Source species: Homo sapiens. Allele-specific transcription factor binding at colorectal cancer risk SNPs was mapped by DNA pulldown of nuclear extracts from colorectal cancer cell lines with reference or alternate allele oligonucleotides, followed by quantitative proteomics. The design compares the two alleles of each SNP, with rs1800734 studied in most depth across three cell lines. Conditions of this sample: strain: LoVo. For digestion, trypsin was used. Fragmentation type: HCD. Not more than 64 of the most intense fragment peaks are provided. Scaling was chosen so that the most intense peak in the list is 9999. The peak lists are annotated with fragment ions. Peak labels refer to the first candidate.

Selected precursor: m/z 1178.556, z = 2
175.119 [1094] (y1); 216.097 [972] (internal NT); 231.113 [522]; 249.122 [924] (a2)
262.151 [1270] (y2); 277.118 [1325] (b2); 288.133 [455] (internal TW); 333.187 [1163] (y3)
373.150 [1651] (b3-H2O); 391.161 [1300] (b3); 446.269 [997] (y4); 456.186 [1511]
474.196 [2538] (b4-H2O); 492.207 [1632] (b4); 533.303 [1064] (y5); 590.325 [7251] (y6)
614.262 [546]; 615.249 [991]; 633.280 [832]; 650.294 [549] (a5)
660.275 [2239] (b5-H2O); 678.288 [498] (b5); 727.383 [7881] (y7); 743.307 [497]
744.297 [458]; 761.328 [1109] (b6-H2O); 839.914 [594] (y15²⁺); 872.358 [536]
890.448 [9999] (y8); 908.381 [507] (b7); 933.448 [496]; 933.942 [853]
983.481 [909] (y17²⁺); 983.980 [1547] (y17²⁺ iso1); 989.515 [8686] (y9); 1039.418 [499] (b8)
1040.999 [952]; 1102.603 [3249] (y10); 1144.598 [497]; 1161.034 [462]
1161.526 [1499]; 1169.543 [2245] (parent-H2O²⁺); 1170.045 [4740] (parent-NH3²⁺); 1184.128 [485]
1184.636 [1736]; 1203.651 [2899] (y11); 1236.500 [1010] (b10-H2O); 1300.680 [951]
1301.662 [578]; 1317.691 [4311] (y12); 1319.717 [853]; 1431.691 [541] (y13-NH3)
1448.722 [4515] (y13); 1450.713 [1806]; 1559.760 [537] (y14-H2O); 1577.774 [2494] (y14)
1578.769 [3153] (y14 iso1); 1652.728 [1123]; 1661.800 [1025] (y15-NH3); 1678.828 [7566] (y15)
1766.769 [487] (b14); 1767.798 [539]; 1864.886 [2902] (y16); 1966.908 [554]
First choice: EFNTWTEMNTIVYHGSLASR
Confidence: very high
Next best: nothing close
Formula: C104H154N28O33S
Theoretical neutral mass: 2355.0954 Da
Explained intensity: 84%
Bond coverage: 18 of 19
Source protein: Chromodomain-helicase-DNA-binding protein 8 (CHD8, Q9HCK8)
Position in protein: 877-896
Residues the ladder does not order: E1-F2